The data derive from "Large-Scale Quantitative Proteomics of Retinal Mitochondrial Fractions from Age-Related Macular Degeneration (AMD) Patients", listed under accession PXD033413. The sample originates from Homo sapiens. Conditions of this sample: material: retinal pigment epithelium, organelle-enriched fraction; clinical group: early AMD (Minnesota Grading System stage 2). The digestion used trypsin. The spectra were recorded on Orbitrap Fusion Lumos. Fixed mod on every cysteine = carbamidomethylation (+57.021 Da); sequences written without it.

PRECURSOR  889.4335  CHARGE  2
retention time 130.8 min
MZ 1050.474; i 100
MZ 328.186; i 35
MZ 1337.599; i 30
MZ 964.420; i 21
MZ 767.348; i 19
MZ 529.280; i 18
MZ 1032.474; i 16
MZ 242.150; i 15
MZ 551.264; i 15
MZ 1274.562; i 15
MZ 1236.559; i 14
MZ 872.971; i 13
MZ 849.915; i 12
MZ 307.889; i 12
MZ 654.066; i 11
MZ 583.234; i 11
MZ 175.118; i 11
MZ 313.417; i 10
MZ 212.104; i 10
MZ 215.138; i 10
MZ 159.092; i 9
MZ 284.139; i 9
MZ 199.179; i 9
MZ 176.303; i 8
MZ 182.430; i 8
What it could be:
1. VDLITWPWSETSSEK, probability 90%
Mods: none | Bond coverage: 6 of 14 | From protein: Interphotoreceptor matrix proteoglycan 2 (IMPG2, Q9BZV3) | Residues: 609-623 | Residues whose order the peaks leave open: V1-L3, P7-W8, S9-E10, T11-K15
Ions assigned:
159.092 → W immonium
215.138 → internal-IT
284.139 → internal-WP
328.186 → b3
551.264 → y5
767.348 → y7
1032.474 → y9-H2O
1050.474 → y9
1236.559 → y10
1337.599 → y11